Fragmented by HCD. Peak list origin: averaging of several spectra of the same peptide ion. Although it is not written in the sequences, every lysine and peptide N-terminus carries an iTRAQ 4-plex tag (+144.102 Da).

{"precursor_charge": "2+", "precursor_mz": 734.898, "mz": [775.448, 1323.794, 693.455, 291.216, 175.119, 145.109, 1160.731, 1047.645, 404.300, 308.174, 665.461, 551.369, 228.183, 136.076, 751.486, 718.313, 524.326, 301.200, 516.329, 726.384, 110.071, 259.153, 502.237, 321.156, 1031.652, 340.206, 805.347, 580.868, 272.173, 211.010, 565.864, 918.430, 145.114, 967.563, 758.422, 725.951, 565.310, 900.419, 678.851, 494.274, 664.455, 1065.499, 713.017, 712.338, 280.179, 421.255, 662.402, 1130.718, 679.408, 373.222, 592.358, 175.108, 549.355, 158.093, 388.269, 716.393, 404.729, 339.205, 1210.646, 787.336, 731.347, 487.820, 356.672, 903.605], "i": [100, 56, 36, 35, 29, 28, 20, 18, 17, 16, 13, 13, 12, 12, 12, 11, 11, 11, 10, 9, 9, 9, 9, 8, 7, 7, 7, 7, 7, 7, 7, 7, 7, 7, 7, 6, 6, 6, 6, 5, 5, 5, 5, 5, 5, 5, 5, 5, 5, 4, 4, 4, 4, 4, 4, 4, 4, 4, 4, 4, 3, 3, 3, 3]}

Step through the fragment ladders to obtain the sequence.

Charge 2+ and m/z 734.898 put the neutral mass of the precursor at 1467.781 Da.

y series, reading in from the C-terminus, initial value water plus a proton (19.018):
y1 291.216: +272.198 = K(+144.10)
y2 404.300: +113.084 = L/I
y3 551.369: +147.069 = F
y4 664.455: +113.086 = L/I
y5 751.486: +87.031 = S
y7 967.563: +216.077 = perhaps C + L/I, or D + T, or E + S (order unknown)
y9 1210.646: +243.083 = perhaps D + Q, or E + N, or G + W (order unknown)
Whole peptide (MH+) minus the last y ion: 258.14 = N with the terminal +144.10

b series, read from the N-terminus, starting from a proton (1.007):
b1 259.153: +258.146 = N with the terminal +144.10
b3 502.237: +243.084 = perhaps D + Q, or E + N, or G + W (order unknown)
b5 718.313: +216.076 = perhaps C + L/I, or D + T, or E + S (order unknown)
b6 805.347: +87.034 = S
b7 918.430: +113.083 = L/I
b8 1065.499: +147.069 = F
MH+ minus water minus the last b ion: 385.28 = perhaps K(+144.10) + L/I (order unknown)

From these steps alone: N[243.084][216.076]SLFLK. Mass does not tell L from I, so L stands for either.

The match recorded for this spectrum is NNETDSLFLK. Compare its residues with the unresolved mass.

- NE: calculated 243.086, observed 243.084
- TD: calculated 216.075, observed 216.076
Peptide mass: 1467.781 Da (calculated).

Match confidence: 0.99
Marked peaks: 291.216 -> y1, 404.300 -> y2, 551.369 -> y3, 664.455 -> y4, 751.486 -> y5, 967.563 -> y7, 1210.646 -> y9, 259.153 -> b1, 502.237 -> b3, 718.313 -> b5, 805.347 -> b6, 918.430 -> b7, 1065.499 -> b8, 787.336 -> b6-H2O, 900.419 -> b7-H2O, 726.384 -> precursor-NH3++, 145.109 -> intact tag